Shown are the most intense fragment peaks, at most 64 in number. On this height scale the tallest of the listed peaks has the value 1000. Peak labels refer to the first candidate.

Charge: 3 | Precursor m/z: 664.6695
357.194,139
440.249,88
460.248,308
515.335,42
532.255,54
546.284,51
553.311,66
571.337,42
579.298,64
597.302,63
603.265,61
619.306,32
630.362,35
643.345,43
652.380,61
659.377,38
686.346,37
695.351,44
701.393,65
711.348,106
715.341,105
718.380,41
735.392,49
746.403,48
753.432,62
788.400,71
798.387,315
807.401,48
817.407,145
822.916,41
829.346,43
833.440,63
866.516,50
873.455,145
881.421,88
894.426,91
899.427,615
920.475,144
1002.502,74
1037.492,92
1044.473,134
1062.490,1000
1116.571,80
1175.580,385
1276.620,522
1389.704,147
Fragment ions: 1062.490: y9, 899.427: y8, 1276.620: y11, 1175.580: y10, 798.387: y7, 460.248: y4, 1389.704: y12, 873.455: y15²⁺, 357.194: int. LGW, 1044.473: y9-H2O, 711.348: y6, 881.421: y8-H2O, 788.400: y13²⁺, 579.298: y5-H2O, 597.302: y5, 753.432: b7-CH4SO, 866.516: b8-CH4SO, 695.351: y12²⁺, 686.346: y12-H2O²⁺
ID: VM[Oxidation]LGWLTIYTSNHPESK [very high]
PTMs: oxidation on M2
Calculated mass: 1990.9822 Da
Mass error: +2.2 ppm
Explained intensity: 71%
Bonds covered: 11 of 16
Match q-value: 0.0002

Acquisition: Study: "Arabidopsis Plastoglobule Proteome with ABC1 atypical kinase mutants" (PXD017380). The sample was taken from Arabidopsis thaliana. The sample: strain: Col-0; time: 2.5 weeks growth; medium: soil, 16 hour photoperiod. Digestion: trypsin. Acquisition instrument: Q Exactive.